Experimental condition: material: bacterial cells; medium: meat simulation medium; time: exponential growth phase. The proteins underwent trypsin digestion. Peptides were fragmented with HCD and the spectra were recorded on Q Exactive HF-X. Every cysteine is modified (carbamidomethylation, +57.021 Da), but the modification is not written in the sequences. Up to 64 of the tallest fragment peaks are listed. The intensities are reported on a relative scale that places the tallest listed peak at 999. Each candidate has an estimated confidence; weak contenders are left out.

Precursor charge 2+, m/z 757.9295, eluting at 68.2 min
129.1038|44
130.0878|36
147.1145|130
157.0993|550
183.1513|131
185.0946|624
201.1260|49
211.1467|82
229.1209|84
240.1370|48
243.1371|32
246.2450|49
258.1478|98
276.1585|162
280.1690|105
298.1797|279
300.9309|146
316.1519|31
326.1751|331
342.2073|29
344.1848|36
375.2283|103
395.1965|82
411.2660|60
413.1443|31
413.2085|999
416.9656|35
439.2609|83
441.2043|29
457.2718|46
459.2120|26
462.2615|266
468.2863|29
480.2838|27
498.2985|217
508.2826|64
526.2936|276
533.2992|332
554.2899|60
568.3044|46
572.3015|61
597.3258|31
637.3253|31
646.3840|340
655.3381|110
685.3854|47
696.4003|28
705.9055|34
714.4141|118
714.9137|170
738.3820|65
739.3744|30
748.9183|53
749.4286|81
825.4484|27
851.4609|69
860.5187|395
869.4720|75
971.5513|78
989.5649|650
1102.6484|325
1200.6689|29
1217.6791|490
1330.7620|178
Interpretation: SPLDIETIIASVEK, probability 99%
Modifications: none | Chemical formula: C67H115N15O24 | Bond coverage: 12 of 13 | Peptide ends: one end was not made by the enzyme
Peak identities: 129.10 is y1-18, 130.09 is y1-17, 147.11 is y1, 157.10 is a2, 183.15 is internal PL-28, 185.09 is b2, 201.13 is internal LD-28, 211.15 is internal PL, 229.12 is internal LD, 243.14 is internal IE, 258.15 is y2-18, 276.16 is y2, 280.17 is b3-18, 298.18 is b3, 316.15 is internal SVE, 326.18 is internal PLD, 342.21 is internal LDI, 344.18 is internal IET, 375.23 is y3, 395.20 is b4-18, 413.21 is b4, 439.26 is internal PLDI, 457.27 is internal IETI, 459.21 is internal DIET, 462.26 is y4, 498.30 is a5, 508.28 is b5-18, 526.29 is b5, 533.30 is y5, 568.30 is internal PLDIE, 637.33 is b6-18, 646.38 is y6, 655.34 is b6, 705.91 is y13-17(2+), 714.41 is y13(2+), 714.91 is y13(2+) 13C, 738.38 is b7-18, 748.92 is precursor-18(2+), 851.46 is b8-18, 860.52 is y8, 869.47 is b8, 971.55 is y9-18, 989.56 is y9, 1102.65 is y10, 1217.68 is y11, 1330.76 is y12